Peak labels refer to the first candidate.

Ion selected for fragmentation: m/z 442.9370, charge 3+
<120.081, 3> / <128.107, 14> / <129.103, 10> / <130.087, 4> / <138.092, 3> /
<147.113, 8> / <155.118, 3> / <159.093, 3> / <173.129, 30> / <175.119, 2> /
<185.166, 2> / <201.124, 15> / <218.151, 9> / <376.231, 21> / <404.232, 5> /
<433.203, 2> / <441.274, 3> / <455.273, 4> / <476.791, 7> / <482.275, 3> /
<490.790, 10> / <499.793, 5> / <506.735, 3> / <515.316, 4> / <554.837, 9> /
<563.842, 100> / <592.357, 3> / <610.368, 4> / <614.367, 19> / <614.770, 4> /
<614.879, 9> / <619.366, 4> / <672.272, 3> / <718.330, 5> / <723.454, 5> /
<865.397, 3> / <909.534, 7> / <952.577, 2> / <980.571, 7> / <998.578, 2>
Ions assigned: 147.113 y_1+ +K | 218.151 y_2+ +A | 404.232 y_3+ +W | 515.316 y_8++ | 563.842 y_9++ +P | 376.231 y_9+++ | 614.367 y_10++ +T | 201.124 b_2+ +VT | 129.103 y_1-H2O+ | 130.087 y_1-NH3+ | 554.837 y_9-H2O++ | 173.129 a_2+ | 482.275 int. PLRD | 610.368 int. PLRDK | 723.454 int. PLRDKL | 159.093 Imm-W
Interpretation: VTPLRDKLWAK (very high, 99%)
PTMs: none; Formula: C62H103N17O15; Precursor mass error: +5.4 ppm; Matched intensity: 69%; Bond coverage: 6 of 10; Source protein: Zinc resistance-associated protein homolog (DVU_3384, Q725P0); Protein's organism: Nitratidesulfovibrio vulgaris

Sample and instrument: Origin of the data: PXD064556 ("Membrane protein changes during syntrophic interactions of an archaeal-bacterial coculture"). The study's record names Nitratidesulfovibrio vulgaris str. Hildenborough and Methanococcus maripaludis S2. Conditions of this sample: material: whole cells; medium: CCMA medium, anaerobic, 37 °C; time: stationary phase. Peptides were generated by digestion with trypsin. MS2 spectra: HCD, acquired on Orbitrap Exploris 480.